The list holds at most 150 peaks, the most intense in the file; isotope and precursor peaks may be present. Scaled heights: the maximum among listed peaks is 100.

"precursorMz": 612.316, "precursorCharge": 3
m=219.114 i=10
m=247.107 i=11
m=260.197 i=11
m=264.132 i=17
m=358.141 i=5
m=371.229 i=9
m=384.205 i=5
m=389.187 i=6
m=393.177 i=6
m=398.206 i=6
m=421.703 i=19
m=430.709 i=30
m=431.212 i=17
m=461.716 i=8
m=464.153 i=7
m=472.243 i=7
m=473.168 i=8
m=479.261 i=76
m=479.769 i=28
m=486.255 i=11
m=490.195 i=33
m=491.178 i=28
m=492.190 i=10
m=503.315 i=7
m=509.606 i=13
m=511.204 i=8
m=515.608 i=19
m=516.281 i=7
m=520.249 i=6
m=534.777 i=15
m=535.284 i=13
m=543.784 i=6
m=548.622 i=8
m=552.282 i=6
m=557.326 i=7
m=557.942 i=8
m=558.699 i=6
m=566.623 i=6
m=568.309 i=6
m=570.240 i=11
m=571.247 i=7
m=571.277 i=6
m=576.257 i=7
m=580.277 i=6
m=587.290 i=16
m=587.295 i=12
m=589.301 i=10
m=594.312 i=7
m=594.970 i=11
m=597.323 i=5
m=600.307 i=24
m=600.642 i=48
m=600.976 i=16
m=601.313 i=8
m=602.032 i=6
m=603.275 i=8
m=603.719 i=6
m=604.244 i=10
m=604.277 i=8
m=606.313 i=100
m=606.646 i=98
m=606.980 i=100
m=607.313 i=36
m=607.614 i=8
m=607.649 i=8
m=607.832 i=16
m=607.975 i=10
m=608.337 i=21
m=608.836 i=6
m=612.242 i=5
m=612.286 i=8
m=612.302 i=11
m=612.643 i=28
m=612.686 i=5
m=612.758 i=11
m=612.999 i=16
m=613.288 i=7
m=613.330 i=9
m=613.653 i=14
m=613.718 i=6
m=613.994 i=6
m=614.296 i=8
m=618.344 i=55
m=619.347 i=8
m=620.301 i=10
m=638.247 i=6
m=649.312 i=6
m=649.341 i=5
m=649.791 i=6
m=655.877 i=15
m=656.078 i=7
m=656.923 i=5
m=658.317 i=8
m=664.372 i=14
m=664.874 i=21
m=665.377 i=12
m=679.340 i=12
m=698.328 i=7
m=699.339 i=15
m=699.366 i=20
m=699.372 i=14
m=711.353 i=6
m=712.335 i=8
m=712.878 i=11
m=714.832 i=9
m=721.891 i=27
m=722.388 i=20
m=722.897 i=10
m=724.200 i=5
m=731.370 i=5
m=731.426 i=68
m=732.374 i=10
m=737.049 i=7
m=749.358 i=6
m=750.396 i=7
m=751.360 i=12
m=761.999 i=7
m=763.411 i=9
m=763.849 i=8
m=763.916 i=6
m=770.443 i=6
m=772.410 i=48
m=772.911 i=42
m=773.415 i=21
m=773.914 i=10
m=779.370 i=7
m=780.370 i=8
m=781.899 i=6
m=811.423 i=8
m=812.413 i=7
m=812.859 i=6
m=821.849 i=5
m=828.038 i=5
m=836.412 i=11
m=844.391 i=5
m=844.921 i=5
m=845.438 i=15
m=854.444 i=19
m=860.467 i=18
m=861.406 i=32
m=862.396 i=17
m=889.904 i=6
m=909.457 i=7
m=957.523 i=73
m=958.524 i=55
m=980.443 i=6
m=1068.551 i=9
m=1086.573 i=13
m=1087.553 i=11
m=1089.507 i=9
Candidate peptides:
* QYTDIKEPELDDKIK (prob. 0.99)
Modifications: none; Formula: C81H131N19O29; Monoisotopic mass: 1833.9360 Da; Intensity explained: 59%; Bond coverage: 12 of 14; Measured neutral mass: 1833.926 Da; Order not fixed by the main ion series: Q1-Y2, D12-K13
Fragment assignments:
y2 260.197
a2 264.132
int(IKE) 371.229
b3 393.177
b7-H2O^2 430.709
b7-H2O^2 13C 431.212
y8^2 479.261
int(DIKE) 486.255
b4-H2O 490.195
b4-NH3 491.178
y4 503.315
y9-H2O^2 534.777
y9-H2O^2 13C 535.284
y9^2 543.784
int(PELDD) 570.240
int(PELDD) 13C 571.247
b10-H2O^2 600.307
b5-H2O 603.275
parent-H2O^3 606.313
parent-H2O^3 13C 606.646
parent-H2O^3 13C2 606.980
parent-H2O^3 13C3 607.313
y10^2 607.832
y10^2 13C 608.337
y10^2 13C2 608.836
y5 618.344
y5 13C 619.347
y11^2 664.372
y11^2 13C 664.874
y11^2 13C2 665.377
int(PELDDK) 698.328
y12-H2O^2 712.878
y12^2 721.891
y12^2 13C 722.388
b6-H2O 731.370
y6 731.426
y13-H2O^2 763.411
y13-H2O^2 13C 763.916
y13^2 772.410
y13^2 13C 772.911
y13^2 13C2 773.415
y13^2 13C3 773.914
b13-H2O^2 779.370
b14-NH3^2 836.412
b14^2 844.921
y14-NH3^2 845.438
y7 860.467
b7-NH3 861.406
y8 957.523
y8 13C 958.524
y9-H2O 1068.551
y9 1086.573

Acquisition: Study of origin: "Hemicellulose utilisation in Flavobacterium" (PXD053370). The sample derives from Flavobacterium sp. F52. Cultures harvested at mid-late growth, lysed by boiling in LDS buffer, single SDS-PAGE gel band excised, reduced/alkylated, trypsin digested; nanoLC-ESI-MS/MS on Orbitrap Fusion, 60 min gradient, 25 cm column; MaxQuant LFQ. Sample conditions: strain: DSM2064 (UW101); material: whole cells; medium: minimal A medium with glucose. Enzymatic digestion was performed using trypsin. The experiment used Orbitrap Fusion as its mass spectrometer.